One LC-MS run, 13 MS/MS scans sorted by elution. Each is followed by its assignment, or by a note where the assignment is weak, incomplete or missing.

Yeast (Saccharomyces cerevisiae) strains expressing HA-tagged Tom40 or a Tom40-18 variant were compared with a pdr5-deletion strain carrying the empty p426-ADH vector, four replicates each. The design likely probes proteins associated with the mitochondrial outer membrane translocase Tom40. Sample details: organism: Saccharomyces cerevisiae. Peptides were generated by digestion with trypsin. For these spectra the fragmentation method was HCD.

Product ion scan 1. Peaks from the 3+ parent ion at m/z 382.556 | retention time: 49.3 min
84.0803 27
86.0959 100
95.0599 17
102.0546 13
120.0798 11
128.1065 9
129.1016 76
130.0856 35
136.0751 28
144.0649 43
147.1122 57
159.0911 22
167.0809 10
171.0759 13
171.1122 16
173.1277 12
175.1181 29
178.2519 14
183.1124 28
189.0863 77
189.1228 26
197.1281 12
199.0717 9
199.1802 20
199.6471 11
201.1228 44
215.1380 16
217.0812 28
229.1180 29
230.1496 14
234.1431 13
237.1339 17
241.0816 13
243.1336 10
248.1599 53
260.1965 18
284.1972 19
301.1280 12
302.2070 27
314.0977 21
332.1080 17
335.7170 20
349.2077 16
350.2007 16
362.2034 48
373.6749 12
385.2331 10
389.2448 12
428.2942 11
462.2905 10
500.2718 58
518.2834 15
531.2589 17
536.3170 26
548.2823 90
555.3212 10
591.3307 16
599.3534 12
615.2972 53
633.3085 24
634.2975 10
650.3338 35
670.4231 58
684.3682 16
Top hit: RK[Acetyl]VEELTTK
Match confidence: 0.35
Runners-up: [Acetyl]-RKVEELTTK [0.25]; another sequence or form [0.40]
Marked peaks (first sequence): imm K-NH3 at 84.0803; imm L/I at 86.0959; imm E at 102.0546; y1-H2O+ at 129.1016; y1-NH3+ at 130.0856; y1+ at 147.1122; y2-H2O+ at 230.1496; y2+ at 248.1599; y3+ at 349.2077; y4+ at 462.2905; b8++ at 500.2718; b4+ at 555.3212; y5+ at 591.3307; b5+ at 684.3682

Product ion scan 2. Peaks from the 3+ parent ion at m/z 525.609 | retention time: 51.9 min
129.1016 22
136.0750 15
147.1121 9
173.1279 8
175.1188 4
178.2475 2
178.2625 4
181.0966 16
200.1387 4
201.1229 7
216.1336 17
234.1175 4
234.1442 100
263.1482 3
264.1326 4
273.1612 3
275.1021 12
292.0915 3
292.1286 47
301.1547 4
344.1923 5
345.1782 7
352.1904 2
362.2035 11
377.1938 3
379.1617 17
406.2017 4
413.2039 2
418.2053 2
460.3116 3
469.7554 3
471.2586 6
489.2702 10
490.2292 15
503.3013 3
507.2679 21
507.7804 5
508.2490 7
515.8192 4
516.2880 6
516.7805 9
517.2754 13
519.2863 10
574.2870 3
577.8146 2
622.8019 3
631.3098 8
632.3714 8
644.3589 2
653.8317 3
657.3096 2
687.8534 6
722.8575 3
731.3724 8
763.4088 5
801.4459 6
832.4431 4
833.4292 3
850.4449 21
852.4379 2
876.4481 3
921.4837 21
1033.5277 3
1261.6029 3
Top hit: LSINN[Deamidated]SKQGESQLR
Match confidence: 0.50
Runners-up: LSINNSKQ[Deamidated]GESQLR [0.25]; LSINNSKQGESQ[Deamidated]LR [0.05]; another sequence or form [0.20]
Marked peaks (first sequence): a2+ at 173.1279; y1+ at 175.1188; b2+ at 201.1229; y6++ at 345.1782; y4+ at 503.3013; y9++ at 516.7805; y10++ at 574.2870; y11-NH3++ at 622.8019; y11++ at 631.3098; y12++ at 687.8534; y13-NH3++ at 722.8575; y13++ at 731.3724; y11+ at 1261.6029

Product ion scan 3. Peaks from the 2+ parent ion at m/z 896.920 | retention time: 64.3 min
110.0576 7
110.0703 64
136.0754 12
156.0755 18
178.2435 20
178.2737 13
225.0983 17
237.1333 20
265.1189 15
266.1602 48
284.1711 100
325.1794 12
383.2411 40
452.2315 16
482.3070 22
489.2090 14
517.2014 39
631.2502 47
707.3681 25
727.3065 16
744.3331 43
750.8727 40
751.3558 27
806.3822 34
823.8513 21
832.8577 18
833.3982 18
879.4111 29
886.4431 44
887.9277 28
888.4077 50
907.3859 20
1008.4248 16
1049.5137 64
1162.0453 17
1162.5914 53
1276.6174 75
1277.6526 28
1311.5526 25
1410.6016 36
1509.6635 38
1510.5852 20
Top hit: YESHNLYTC[+71.0371]EVVHK
Match confidence: 0.90
Marked peaks: imm H at 110.0703; imm Y at 136.0754; int. SH at 225.0983; int. VH at 237.1333; a2+ at 265.1189; y2-H2O+ at 266.1602; y2+ at 284.1711; y3+ at 383.2411; y4+ at 482.3070; a4+ at 489.2090; b4+ at 517.2014; b5+ at 631.2502; b6-NH3+ at 727.3065; b6+ at 744.3331; y12++ at 750.8727; y13-H2O++ at 806.3822; b13++ at 823.8513; y7+ at 886.4431; parent-H2O++ at 887.9277; parent-NH3++ at 888.4077; b7+ at 907.3859; b8+ at 1008.4248; y8+ at 1049.5137; y9+ at 1162.5914; y10+ at 1276.6174; b10+ at 1311.5526; b11+ at 1410.6016; b12+ at 1509.6635

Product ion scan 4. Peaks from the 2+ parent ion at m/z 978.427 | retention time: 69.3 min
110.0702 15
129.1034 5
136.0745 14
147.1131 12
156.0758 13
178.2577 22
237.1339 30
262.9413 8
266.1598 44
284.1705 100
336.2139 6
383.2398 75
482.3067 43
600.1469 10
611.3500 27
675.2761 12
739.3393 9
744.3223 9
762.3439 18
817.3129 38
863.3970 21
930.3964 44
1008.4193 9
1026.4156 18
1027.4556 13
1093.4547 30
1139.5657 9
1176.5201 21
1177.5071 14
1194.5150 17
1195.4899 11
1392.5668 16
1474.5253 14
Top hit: ADYESHNLYTC[+47.9847]EVVHK
Match confidence: 0.40
Runners-up: another sequence or form [0.60]
Marked peaks: imm H at 110.0702; y1-H2O+ at 129.1034; imm Y at 136.0745; y1+ at 147.1131; int. VH at 237.1339; y2-H2O+ at 266.1598; y2+ at 284.1705; y3+ at 383.2398; y4+ at 482.3067; y5+ at 611.3500; y12++ at 739.3393; y6-H2O+ at 744.3223; y6+ at 762.3439; b7+ at 817.3129; y7+ at 863.3970; b8+ at 930.3964; b9+ at 1093.4547; b10+ at 1194.5150; b12+ at 1474.5253

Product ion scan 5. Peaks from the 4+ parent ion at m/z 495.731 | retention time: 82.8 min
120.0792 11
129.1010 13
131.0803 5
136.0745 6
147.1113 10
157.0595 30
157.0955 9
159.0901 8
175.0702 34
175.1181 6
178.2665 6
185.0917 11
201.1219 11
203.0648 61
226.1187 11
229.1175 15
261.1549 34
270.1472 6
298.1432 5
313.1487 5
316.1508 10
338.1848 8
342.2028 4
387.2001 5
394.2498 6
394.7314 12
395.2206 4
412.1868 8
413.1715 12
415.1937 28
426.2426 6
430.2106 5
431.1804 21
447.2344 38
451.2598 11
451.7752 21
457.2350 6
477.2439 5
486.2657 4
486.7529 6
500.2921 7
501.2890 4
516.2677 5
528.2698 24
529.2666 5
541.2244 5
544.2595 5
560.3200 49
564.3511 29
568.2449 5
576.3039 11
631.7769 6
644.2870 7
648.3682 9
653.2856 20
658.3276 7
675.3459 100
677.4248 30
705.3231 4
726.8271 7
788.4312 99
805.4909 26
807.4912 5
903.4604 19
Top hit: REEIFGLDTYAAGSTSPK with a calcium ion in place of two protons (+37.947 Da); the site is not settled
Match confidence: 0.30
Runners-up: another sequence or form [0.70]
Marked peaks: imm F at 120.0792; y1-H2O+ at 129.1010; imm Y at 136.0745; y1+ at 147.1113; y3-H2O++ at 157.0955; a3+ at 387.2001; b3+ at 415.1937; b4+ at 528.2698; b9-H2O++ at 541.2244; y6+ at 576.3039; b10++ at 631.7769; y13-H2O++ at 644.2870; y13++ at 653.2856; b5-NH3+ at 658.3276; b5+ at 675.3459; y14++ at 726.8271

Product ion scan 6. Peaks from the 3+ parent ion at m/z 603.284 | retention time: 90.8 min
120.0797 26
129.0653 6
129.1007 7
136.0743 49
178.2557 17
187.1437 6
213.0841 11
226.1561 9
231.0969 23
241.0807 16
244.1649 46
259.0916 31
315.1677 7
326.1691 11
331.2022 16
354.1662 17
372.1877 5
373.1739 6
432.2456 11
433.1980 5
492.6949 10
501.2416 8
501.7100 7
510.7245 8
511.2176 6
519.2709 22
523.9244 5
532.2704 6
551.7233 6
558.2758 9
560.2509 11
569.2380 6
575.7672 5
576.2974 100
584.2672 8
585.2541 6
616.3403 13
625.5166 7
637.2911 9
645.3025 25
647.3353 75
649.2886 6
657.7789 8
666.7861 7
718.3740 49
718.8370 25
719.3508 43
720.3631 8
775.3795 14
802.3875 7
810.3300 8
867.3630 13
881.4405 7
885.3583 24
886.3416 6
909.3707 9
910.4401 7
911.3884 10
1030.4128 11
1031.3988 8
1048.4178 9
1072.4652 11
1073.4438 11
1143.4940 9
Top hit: EEIFGLDTYAAGSTSPK and a sodium ion in place of a proton (+21.982 Da), position not fixed by the fragments
Match confidence: 0.90
Marked peaks: imm F at 120.0797; int. AG at 129.0653; y1-H2O+ at 129.1007; imm Y at 136.0743; y2-H2O+ at 226.1561; a2+ at 231.0969; b2-H2O+ at 241.0807; y2+ at 244.1649; b2+ at 259.0916; y7-H2O++ at 315.1677; b3-H2O+ at 354.1662; int. STSP at 373.1739; y4+ at 432.2456; y11++ at 560.2509; y6+ at 576.2974; y13++ at 645.3025; y7+ at 647.3353; y8+ at 718.3740; y14++ at 718.8370; y15++ at 775.3795; y9+ at 881.4405; b9-H2O+ at 1072.4652; b10-H2O+ at 1143.4940

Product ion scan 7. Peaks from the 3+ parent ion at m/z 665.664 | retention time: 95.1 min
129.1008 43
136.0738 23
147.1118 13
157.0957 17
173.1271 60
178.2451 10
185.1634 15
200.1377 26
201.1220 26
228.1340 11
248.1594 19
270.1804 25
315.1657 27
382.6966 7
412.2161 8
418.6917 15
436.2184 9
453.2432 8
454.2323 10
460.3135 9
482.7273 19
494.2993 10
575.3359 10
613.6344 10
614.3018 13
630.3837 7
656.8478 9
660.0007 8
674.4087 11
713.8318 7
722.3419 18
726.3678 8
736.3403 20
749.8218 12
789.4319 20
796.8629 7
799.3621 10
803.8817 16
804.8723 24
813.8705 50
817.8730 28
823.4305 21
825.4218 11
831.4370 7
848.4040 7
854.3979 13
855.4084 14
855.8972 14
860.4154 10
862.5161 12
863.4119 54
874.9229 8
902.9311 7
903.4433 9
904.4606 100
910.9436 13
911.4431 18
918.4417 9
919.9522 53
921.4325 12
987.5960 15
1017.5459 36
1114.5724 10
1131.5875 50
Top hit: GVLVSLNDQISSGYYITK, carrying a calcium ion in place of two protons (+37.947 Da) at an undetermined site
Match confidence: 0.40
Runners-up: another sequence or form [0.60]
Marked peaks: a2+ at 129.1008; imm Y at 136.0738; y1+ at 147.1118; b2+ at 157.0957; y2+ at 248.1594; b3+ at 270.1804; int. SLN at 315.1657; y16+++ at 613.6344; parent-NH3+++ at 660.0007; y6-H2O+ at 726.3678; y14-H2O++ at 804.8723; y14++ at 813.8705; y7+ at 831.4370; y15-H2O++ at 854.3979; y15++ at 863.4119; y16-H2O++ at 910.9436; y16-NH3++ at 911.4431; y8+ at 918.4417; y16++ at 919.9522

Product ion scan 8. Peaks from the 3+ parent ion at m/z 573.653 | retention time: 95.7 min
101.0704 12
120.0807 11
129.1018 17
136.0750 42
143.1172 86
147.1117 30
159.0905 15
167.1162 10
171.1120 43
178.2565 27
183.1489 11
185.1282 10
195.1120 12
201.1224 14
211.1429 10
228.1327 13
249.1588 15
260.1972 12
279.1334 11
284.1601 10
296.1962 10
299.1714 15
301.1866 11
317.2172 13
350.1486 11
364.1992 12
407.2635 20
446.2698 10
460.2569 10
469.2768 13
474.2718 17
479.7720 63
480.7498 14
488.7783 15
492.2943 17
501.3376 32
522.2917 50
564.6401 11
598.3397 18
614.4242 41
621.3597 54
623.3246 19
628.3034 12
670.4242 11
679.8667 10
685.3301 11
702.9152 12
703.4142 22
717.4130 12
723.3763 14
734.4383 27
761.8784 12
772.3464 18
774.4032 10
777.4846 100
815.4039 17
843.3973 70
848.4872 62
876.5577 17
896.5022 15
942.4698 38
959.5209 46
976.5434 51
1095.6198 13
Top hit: NRLEN[Deamidated]GSAVYLALGLK
Match confidence: 0.70
Runners-up: N[Deamidated]RLENGSAVYLALGLK [0.25]
Marked peaks (first sequence): y1-H2O+ at 129.1018; imm Y at 136.0750; y1+ at 147.1117; y2+ at 260.1972; y3+ at 317.2172; y5+ at 501.3376; y6+ at 614.4242; b5+ at 628.3034; b6+ at 685.3301; b7+ at 772.3464; y7+ at 777.4846; a8+ at 815.4039; b8+ at 843.3973; y8+ at 876.5577; b9+ at 942.4698

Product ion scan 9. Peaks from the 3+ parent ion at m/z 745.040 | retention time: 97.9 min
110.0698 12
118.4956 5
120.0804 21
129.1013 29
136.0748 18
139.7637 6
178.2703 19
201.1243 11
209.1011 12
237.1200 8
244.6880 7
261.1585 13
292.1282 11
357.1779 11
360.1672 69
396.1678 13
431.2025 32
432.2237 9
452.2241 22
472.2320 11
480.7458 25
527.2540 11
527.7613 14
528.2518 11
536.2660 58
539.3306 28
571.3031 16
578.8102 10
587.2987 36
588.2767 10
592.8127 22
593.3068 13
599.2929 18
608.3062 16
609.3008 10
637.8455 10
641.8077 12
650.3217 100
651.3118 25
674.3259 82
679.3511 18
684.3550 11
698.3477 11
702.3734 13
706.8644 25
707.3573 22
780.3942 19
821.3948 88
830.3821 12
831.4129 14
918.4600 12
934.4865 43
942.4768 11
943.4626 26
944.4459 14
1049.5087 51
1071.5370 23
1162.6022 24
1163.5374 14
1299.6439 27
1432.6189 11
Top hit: LKDNHATYQLDLFSGVAHGF
Match confidence: 0.99
Calculated mass: 2232.0964 Da; Cleavages seen: 12 of 19; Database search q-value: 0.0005; Cleavage: one end was not made by the enzyme
Marked peaks: imm H at 110.0698; imm F at 120.0804; imm Y at 136.0748; int. LF at 261.1585; int. YQ at 292.1282; int. QLD at 357.1779; y3+ at 360.1672; y4+ at 431.2025; b8++ at 472.2320; b9-H2O++ at 527.2540; b9-NH3++ at 527.7613; b9++ at 536.2660; y6+ at 587.2987; b10++ at 592.8127; b5+ at 608.3062; b11-NH3++ at 641.8077; b11++ at 650.3217; y7+ at 674.3259; b6+ at 679.3511; b12-NH3++ at 698.3477; b12++ at 706.8644; b7+ at 780.3942; y8+ at 821.3948; y9+ at 934.4865; b8+ at 943.4626; y10+ at 1049.5087; b9+ at 1071.5370; y11+ at 1162.6022; b11+ at 1299.6439

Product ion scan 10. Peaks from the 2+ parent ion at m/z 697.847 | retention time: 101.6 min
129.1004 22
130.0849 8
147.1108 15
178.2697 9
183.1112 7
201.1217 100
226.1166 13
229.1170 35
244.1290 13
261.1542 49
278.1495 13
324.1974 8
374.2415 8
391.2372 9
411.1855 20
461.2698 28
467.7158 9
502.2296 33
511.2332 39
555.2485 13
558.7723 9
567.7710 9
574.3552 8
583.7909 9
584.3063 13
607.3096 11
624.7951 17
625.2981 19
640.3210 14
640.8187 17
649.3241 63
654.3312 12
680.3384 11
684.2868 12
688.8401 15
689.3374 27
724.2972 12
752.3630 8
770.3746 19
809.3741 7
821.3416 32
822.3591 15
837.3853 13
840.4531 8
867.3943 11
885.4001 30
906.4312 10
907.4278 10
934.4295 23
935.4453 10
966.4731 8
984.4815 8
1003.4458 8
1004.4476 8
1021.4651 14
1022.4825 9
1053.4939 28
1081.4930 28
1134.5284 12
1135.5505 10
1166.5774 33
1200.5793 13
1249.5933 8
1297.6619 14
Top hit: DILS[Dehydrated]VDYTDIMK
Match confidence: 0.85
Runners-up: another sequence or form [0.15]
Calculated mass: 1393.6799 Da; Cleavages seen: 10 of 11; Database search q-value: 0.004
Marked peaks: y1-H2O+ at 129.1004; y1-NH3+ at 130.0849; y1+ at 147.1108; a2+ at 201.1217; b2+ at 229.1170; y2+ at 278.1495; b3-H2O+ at 324.1974; y3+ at 391.2372; y10++ at 583.7909; y5+ at 607.3096; y11++ at 640.3210; y11++ isotope at 640.8187; parent-H2O++ at 688.8401; parent-NH3++ at 689.3374; y6-H2O+ at 752.3630; y6+ at 770.3746; y7-H2O+ at 867.3943; y7+ at 885.4001; y8-H2O+ at 966.4731; y8+ at 984.4815; b9+ at 1004.4476; y9+ at 1053.4939; y10+ at 1166.5774

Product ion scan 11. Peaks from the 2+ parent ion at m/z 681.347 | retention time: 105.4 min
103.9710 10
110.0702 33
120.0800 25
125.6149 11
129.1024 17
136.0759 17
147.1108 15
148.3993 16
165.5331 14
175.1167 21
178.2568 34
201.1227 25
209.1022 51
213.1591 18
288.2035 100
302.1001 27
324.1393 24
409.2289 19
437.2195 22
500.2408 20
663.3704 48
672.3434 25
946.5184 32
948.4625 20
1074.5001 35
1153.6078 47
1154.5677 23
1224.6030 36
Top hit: HADIFDFIDIR
Match confidence: 0.99
Calculated mass: 1360.6776 Da; Cleavages seen: 6 of 10; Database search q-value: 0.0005; Cleavage: one end was not made by the enzyme
Marked peaks: imm H at 110.0702; imm F at 120.0800; y1+ at 175.1167; b2+ at 209.1022; y2+ at 288.2035; b4+ at 437.2195; y5+ at 663.3704; parent-H2O++ at 672.3434; b9+ at 1074.5001; y9+ at 1153.6078; y10+ at 1224.6030

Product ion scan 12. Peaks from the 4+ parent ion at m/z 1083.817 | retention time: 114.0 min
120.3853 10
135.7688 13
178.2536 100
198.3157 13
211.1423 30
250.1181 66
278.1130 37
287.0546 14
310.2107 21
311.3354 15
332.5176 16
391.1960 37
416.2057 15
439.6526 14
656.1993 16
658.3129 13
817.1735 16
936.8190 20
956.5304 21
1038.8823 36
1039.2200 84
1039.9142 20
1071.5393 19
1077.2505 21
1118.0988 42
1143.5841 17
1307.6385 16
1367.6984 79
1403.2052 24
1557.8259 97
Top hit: NYINDN[Deamidated]GLSLIPLVAPSTTDERLELLSHIADSFVYVVSR
Match confidence: 0.50
Runners-up: NYIN[Deamidated]DNGLSLIPLVAPSTTDERLELLSHIADSFVYVVSR [0.05]; another sequence or form [0.45]
Marked peaks (first sequence): int. IP at 211.1423; a2+ at 250.1181; b2+ at 278.1130; int. PLV at 310.2107; b3+ at 391.1960; y8+ at 956.5304; y28+++ at 1038.8823; y28+++ isotope at 1039.2200; y9+ at 1071.5393; y24++ at 1367.6984; y25++ at 1403.2052; y28++ at 1557.8259

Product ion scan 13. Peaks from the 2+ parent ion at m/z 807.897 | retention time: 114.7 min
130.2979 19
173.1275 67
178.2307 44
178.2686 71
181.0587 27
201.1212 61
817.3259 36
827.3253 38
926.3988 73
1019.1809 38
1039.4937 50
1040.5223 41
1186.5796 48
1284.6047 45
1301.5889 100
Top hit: SLIDFLVEEATLNE, carrying a sodium ion in place of a proton (+21.982 Da) at an undetermined site
Match confidence: 0.40
Runners-up: another sequence or form [0.60]
Marked peaks: a2+ at 173.1275; b2+ at 201.1212; y7+ at 827.3253; y8+ at 926.3988; y9+ at 1039.4937; y10+ at 1186.5796; y11+ at 1301.5889